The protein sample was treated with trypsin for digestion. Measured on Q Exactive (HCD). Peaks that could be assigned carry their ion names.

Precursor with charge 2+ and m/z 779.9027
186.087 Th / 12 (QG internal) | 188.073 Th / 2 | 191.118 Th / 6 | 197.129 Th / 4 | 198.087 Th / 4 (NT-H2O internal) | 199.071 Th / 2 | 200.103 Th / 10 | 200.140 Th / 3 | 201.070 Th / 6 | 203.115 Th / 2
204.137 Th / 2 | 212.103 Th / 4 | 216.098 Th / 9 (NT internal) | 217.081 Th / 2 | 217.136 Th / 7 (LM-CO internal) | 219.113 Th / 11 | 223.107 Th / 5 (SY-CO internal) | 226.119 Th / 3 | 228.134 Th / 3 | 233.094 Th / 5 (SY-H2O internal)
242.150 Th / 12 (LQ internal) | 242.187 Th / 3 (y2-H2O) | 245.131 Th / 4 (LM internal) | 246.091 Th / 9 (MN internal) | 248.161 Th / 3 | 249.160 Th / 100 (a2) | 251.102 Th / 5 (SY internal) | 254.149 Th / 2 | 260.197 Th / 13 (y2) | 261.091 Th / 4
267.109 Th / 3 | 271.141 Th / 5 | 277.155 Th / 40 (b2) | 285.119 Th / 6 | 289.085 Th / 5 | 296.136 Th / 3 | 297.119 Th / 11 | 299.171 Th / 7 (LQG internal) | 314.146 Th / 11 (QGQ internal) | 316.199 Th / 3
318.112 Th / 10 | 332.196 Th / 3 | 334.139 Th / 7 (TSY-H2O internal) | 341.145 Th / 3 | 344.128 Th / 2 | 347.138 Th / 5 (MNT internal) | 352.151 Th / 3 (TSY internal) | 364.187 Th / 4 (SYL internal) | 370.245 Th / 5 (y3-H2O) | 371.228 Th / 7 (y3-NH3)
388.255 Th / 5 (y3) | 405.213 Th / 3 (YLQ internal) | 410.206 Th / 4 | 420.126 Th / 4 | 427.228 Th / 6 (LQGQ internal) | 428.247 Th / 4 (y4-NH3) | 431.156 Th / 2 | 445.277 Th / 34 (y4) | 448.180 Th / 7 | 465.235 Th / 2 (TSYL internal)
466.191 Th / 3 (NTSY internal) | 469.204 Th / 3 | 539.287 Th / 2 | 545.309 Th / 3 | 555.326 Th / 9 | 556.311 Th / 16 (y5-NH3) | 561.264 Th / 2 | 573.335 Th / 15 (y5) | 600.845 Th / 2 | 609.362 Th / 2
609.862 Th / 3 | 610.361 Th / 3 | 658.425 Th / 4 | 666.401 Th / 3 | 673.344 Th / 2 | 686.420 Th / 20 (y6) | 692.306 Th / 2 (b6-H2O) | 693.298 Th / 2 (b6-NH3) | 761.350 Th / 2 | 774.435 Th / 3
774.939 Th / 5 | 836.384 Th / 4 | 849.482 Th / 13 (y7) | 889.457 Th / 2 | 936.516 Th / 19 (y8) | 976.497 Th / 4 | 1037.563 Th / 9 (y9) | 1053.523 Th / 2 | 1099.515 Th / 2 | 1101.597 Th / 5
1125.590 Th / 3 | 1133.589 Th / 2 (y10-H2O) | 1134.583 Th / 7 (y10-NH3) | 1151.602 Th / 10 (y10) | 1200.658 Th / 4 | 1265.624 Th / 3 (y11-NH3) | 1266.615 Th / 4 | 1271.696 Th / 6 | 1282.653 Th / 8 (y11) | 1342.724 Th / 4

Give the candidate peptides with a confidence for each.
1. YLMNTSYLQGQLK | confident

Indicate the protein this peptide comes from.
CCAAT-binding factor domain-containing protein (LMXM_36_1880, E9ASW0), residues 4 to 16.

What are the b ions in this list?
b2.